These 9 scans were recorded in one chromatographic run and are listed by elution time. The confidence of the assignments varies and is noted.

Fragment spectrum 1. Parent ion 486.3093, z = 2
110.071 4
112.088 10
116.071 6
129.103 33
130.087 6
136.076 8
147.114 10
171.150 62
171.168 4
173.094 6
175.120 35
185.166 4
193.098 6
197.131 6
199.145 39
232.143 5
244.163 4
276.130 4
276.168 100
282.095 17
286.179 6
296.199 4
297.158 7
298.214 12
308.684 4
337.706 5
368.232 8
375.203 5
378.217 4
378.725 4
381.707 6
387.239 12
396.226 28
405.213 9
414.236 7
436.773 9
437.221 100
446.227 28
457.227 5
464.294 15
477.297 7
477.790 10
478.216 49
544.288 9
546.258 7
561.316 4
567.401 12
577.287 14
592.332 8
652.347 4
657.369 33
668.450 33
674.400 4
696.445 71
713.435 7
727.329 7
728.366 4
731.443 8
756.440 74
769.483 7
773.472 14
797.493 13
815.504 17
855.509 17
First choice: VVVIRETR (almost certain, 99%)
Protein: Ribonuclease Y (rny, A0A8S0WH74)
Position in protein: 503-510
Peak annotations: y1 at 175.120; y2 at 276.168; y3 at 405.213; y4 at 561.316; y5 at 674.400; y5(2+) at 337.706; y6 at 773.472; y6(2+) at 387.239; y7(2+) at 436.773; b2 at 199.145; b3 at 298.214; b5 at 567.401; b6 at 696.445; b7 at 797.493; y4-NH3 at 544.288; y5-NH3 at 657.369; y6-NH3 at 756.440; y6-NH3(2+) at 378.725; y7-NH3 at 855.509; a2 at 171.150; a6 at 668.450; parent-H2O(2+) at 477.297; parent-NH3(2+) at 477.790; immonium R-NH3 at 112.088

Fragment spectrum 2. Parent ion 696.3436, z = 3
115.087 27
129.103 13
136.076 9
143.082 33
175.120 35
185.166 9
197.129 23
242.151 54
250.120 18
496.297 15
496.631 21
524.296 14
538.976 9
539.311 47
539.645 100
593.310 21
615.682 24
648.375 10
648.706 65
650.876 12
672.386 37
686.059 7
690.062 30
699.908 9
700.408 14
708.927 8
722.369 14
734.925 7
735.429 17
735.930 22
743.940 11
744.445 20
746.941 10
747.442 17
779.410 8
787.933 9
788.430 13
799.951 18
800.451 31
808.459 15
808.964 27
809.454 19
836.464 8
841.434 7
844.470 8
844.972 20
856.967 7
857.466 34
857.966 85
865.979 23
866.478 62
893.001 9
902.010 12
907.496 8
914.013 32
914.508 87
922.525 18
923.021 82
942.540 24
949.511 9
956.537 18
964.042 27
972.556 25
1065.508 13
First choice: NYQTM(ox)LDLNAGKGPVYMR (about even, 60%)
Peak annotations: y1 at 175.120; y6 at 722.369; y8 at 907.496; y15(2+) at 841.434; a2 at 250.120; immonium Y at 136.076

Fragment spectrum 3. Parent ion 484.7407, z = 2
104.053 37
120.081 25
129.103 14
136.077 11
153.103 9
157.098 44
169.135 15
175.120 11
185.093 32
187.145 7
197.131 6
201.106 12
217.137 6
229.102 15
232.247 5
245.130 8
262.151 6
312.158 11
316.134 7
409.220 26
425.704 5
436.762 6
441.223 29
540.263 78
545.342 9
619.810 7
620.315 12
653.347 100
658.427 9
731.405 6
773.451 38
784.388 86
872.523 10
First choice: SPMLMFSR (almost certain, 99%)
Protein: Succinate-CoA ligase (ADP-forming) (DEACI_2821, A0A8S0X6C8)
Position in protein: 115-122
Peak annotations: y1 at 175.120; y2 at 262.151; y3 at 409.220; y4 at 540.263; y5 at 653.347; y6 at 784.388; y7(2+) at 441.223; b2 at 185.093; b3 at 316.134; a2 at 157.098; internal PM-CO at 201.106; internal PM at 229.102; immonium M at 104.053; immonium F at 120.081

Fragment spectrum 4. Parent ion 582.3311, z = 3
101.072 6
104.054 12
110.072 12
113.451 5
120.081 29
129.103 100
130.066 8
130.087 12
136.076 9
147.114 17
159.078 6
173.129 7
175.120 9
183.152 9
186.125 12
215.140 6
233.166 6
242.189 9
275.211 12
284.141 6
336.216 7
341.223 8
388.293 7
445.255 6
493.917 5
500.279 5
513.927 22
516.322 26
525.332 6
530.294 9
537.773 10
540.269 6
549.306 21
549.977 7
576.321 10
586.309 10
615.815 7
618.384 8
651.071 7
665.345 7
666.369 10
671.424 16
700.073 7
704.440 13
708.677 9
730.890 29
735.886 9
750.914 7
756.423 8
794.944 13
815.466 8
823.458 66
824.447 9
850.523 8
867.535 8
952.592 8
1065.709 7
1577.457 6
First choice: VGKELREMMPWLKK (almost certain, 99%)
Protein: Ketol-acid reductoisomerase (NADP(+)) (ilvC, A0A8S0XBV1)
Position in protein: 317-330
Peak annotations: y1 at 147.114; y2 at 275.211; y3 at 388.293; y5 at 671.424; y5(2+) at 336.216; y10(2+) at 666.369; y11(2+) at 730.890; y12(2+) at 794.944; y12(3+) at 530.294; y13(2+) at 823.458; y13(3+) at 549.306; b9(2+) at 537.773; b10(2+) at 586.309; b12(2+) at 735.886; y1-NH3 at 130.087; a2 at 129.103; parent-H2O(3+) at 576.321; internal GK at 186.125; internal LK at 242.189; internal PW at 284.141; immonium M at 104.054

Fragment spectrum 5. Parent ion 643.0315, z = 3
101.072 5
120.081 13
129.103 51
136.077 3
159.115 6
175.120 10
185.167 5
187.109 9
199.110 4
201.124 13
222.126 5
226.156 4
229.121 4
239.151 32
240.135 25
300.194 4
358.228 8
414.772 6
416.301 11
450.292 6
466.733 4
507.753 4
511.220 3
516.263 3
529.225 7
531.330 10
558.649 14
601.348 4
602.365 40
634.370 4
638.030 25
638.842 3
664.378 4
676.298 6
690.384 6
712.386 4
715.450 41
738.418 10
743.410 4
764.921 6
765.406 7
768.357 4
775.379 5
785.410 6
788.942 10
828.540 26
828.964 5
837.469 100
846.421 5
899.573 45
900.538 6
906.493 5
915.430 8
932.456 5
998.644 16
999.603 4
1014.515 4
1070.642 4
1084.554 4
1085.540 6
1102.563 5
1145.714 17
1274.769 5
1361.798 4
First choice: SVLVNSGAEAVENAVKIAR (highly likely, 90%)
Protein: 4-aminobutyrate aminotransferase (DEACI_1736, A0A8S0W9G4)
Position in protein: 112-130
Peak annotations: y1 at 175.120; y8 at 900.538; y9 at 999.603; y10 at 1070.642; y13(2+) at 664.378; y15(2+) at 764.921; b2 at 187.109; b3 at 300.194; a2 at 159.115

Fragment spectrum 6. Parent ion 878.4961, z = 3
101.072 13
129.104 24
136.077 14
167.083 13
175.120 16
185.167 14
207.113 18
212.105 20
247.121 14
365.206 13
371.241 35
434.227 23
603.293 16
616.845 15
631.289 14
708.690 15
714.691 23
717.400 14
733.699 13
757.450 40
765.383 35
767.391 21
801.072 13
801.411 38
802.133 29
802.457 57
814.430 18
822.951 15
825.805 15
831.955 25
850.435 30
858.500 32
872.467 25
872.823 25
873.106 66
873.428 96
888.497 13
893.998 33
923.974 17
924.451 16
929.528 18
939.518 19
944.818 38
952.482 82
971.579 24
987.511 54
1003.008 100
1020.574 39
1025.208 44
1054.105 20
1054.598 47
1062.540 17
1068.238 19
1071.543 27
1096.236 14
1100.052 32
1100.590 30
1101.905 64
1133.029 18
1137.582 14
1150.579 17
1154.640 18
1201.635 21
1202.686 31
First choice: ASAPSLHILRADVTTEITPLIGTEK (highly likely, 90%)
Protein: Stage IV sporulation protein A (DEACI_2607, A0A8S0Y3G1)
Position in protein: 397-421
Peak annotations: y4 at 434.227; y7 at 757.450; y8 at 858.500; y9 at 971.579; y16(2+) at 872.467; y19(2+) at 1054.105; y22(2+) at 1202.686; y23(3+) at 825.805; b12(2+) at 616.845; b16(2+) at 831.955; b17(2+) at 888.497; y1-H2O at 129.104; b3-H2O at 212.105; b16-H2O(2+) at 822.951; parent-NH3(3+) at 872.823; y19(2+) iso1 at 1054.598

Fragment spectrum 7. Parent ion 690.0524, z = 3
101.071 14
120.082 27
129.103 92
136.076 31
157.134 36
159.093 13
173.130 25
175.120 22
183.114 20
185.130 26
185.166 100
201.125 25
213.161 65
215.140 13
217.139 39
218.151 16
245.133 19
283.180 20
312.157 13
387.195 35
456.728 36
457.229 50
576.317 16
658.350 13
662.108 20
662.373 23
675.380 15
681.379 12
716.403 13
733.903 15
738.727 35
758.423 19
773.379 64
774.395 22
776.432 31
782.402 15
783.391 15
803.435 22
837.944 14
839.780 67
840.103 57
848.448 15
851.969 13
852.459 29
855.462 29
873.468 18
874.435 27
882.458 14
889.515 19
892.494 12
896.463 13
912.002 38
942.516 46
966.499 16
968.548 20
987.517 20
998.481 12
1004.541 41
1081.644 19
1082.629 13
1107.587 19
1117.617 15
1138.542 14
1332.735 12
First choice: AITDLLRQGIITPETAAER (highly likely, 90%)
Protein: Twitching mobility protein (DEACI_1537, A0A8S0WP09)
Position in protein: 321-339
Peak annotations: y1 at 175.120; y7 at 773.379; y7(2+) at 387.195; y8 at 874.435; y9 at 987.517; y17(2+) at 942.516; b2 at 185.130; b9 at 968.548; b10 at 1081.644; a2 at 157.134; immonium Q at 101.071
Apparently also in the isolation window: VIVTEPGKWAQDVSQIDLTVSRDAK (4+), giving b2 at 213.161; y2 at 218.151; y5 at 576.317; y6 at 675.380; y7 at 776.432; y8 at 889.515; y9 at 1004.541

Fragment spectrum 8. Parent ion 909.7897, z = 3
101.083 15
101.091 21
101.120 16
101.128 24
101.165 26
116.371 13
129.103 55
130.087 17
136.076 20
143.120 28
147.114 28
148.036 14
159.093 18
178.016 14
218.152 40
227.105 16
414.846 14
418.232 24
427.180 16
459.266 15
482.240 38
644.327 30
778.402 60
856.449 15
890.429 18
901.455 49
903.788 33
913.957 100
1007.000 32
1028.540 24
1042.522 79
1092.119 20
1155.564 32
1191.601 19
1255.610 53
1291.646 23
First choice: (pyro)-QRVDLVAREVYGADGVDWAPEAEAK (highly likely, 90%)
Protein: Formate--tetrahydrofolate ligase (fhs, A0A8S0VVP6)
Position in protein: 474-498
Peak annotations: y1 at 147.114; y2 at 218.152; y4 at 418.232; y6 at 644.327; y8 at 901.455; b4 at 482.240; b14(2+) at 778.402; b16(2+) at 856.449; b17(2+) at 913.957; b18(2+) at 1007.000; b19(2+) at 1042.522; b21(2+) at 1155.564; b23(2+) at 1255.610; y1-H2O at 129.103; y1-NH3 at 130.087; parent-H2O(3+) at 903.788; internal PE at 227.105; immonium Y at 136.076; immonium W at 159.093

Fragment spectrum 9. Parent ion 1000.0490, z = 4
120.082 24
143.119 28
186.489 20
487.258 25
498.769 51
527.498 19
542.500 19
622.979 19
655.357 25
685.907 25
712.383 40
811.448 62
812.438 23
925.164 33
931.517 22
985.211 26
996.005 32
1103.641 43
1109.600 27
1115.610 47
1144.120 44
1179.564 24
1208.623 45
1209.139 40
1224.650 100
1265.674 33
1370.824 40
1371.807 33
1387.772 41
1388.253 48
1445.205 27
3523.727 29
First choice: RAAQEVGVQGLDPFLEGPTAVAFSADPVAPAKILSEFAK (highly likely, 90%)
Protein: Large ribosomal subunit protein uL10 (rplJ, A0A8S0WWA0)
Position in protein: 61-99
Peak annotations: y10 at 1103.641; y13 at 1370.824; y13(2+) at 685.907; y18(2+) at 931.517; y22(2+) at 1115.610; y23(2+) at 1144.120; y24(2+) at 1208.623; y27(3+) at 925.164; b6 at 655.357; b7 at 712.383; b8 at 811.448; b10(2+) at 498.769; b11 at 1109.600; b12 at 1224.650; internal PFLE at 487.258; immonium F at 120.082

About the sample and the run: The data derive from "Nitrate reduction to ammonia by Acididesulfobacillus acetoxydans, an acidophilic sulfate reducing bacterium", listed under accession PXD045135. The sample is from Acididesulfobacillus acetoxydans. The sample: strain: DSM 29876; material: cells; medium: anoxic basal medium with glycerol and yeast extract; time: mid-exponential phase; treatment: sulfate as electron acceptor (20 mM sulfate). Peptides were produced with trypsin as the protease. Spectra were acquired by HCD fragmentation; the instrument was Orbitrap Exploris 480.